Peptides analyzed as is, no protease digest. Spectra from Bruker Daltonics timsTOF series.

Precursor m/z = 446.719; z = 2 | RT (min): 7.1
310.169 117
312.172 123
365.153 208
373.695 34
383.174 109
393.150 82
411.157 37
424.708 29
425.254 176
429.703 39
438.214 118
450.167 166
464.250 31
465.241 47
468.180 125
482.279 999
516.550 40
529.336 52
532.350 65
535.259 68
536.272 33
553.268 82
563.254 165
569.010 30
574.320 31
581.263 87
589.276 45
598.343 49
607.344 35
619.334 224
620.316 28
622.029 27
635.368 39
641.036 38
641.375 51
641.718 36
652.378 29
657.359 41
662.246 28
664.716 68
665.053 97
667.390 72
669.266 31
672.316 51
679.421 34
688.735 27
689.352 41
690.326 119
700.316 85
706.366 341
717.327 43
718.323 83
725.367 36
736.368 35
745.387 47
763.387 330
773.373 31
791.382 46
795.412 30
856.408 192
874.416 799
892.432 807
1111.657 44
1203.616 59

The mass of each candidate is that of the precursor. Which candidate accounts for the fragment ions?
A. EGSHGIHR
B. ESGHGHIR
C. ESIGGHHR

A - EGSHGIHR.

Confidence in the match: very strong
Peak identities:
* 482.279 = y4
* 892.432 = prec
* 706.366 = y6
* 763.387 = y7
* 619.334 = y5
* 425.254 = y3
* 450.167 = b5-H2O
* 563.254 = b6-H2O
* 468.180 = b5
* 312.172 = y2
* 690.326 = a7
* 438.214 = prec-NH3^2+
* 310.169 = y5^2+
* 581.263 = b6
* 700.316 = b7-H2O
* 718.323 = b7
* 393.150 = b4-H2O
* 553.268 = a6
* 465.241 = y4-NH3
* 745.387 = y7-H2O
* 689.352 = y6-NH3
* 411.157 = b4